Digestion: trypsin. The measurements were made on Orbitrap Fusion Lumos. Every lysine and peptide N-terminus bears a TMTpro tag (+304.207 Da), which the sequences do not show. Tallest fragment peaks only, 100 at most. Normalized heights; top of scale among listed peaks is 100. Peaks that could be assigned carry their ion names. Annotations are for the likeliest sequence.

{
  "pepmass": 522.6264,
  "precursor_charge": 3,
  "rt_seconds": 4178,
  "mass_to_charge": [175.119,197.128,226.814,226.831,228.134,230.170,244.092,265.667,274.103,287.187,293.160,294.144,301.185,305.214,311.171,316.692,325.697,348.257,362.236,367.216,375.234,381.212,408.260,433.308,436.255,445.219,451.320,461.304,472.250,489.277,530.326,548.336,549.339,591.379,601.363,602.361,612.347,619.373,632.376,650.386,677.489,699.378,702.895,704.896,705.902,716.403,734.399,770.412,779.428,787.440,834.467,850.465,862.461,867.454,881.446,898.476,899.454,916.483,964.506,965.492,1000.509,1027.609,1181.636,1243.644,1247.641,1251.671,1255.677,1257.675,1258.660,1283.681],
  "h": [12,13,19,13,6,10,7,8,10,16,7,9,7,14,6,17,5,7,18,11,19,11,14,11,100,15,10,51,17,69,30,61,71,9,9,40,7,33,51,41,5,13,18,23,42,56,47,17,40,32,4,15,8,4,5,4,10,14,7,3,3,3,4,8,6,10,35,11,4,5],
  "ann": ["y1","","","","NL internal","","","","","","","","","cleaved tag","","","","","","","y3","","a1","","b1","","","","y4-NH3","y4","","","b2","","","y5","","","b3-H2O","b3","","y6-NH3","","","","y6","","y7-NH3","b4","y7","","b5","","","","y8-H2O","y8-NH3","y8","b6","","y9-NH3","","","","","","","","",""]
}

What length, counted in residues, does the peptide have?
11 residues long.

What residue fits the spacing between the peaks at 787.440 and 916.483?
The peaks are 129.043 apart, matching glutamate (E) with residue mass 129.043.

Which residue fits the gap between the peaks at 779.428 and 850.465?
Spacing 71.037 -> alanine (A), residue mass 71.037.

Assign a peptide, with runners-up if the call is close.
MLTEANLNSLR
Confidence: 0.99
Other candidates: none close